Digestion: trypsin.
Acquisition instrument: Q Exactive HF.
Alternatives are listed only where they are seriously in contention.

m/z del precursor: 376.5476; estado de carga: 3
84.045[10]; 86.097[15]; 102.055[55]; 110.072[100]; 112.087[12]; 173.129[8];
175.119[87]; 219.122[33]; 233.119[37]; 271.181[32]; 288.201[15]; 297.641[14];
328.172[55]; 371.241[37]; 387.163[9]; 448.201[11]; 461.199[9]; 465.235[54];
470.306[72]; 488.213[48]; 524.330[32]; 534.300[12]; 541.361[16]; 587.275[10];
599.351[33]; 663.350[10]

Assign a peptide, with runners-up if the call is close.
DRDTVPIRR
Estimated confidence: firm
Could also be: none

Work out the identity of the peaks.
y(1) (175.12); y(4) (541.36); y(4)^2 (271.18); y(6)^2 (371.24); b(3) (387.16); b(4) (488.21); b(5) (587.28); y(4)-NH3 (524.33); imm L/I (86.10); imm R-NH3 (112.09)

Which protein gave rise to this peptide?
Bifunctional phosphoribosylaminoimidazolecarboxamide formyltransferase/IMP cyclohydrolase (purH, A0ACD4B8Z2, Microbacterium maritypicum), residues 13 to 21.

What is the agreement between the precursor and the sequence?
Theory gives m/z 376.5475; the error is then +0.2 ppm.

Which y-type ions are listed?
y1, y4 and y6.